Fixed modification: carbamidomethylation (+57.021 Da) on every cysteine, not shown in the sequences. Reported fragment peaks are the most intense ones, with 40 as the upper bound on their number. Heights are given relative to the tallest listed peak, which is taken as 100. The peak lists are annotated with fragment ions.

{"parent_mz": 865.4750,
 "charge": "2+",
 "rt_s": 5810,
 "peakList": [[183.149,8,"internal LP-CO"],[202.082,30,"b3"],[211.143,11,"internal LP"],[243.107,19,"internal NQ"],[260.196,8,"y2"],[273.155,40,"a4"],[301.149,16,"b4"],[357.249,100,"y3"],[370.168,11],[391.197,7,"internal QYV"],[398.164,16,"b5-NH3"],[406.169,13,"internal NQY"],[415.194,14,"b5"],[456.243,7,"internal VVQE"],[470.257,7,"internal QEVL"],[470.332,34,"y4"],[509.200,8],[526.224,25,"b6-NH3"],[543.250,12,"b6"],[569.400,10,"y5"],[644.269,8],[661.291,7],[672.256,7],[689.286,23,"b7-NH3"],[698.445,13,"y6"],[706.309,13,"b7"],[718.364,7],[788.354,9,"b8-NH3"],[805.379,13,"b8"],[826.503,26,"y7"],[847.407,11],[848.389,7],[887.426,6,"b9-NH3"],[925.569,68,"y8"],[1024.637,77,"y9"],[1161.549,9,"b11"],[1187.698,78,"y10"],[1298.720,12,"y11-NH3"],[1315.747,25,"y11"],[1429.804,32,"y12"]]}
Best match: SGGVNQYVVQEVLPIK
Match confidence: secure
Could also be: none found
Molecular formula: C78H128N20O24 | Monoisotopic mass: 1728.9410 Da | Explained intensity: 92% | Source protein: Condensin complex subunit 1 (Ncapd2, A0A9J7GFE8) | Position in protein: 20-35 | Order taken from the database: S1-G3, I15-K16

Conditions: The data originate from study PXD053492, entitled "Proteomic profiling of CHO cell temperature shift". Source organism: Cricetulus griseus. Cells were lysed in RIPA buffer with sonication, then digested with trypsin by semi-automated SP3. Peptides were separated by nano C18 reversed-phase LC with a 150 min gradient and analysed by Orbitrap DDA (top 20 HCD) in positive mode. Conditions of this sample: strain: CHO-K1 (monoclonal antibody producing); material: cells; medium: SFM-II; treatment: temperature shift to 31 °C. Protease: trypsin. MS instrument: Orbitrap Eclipse | fragmentation: HCD.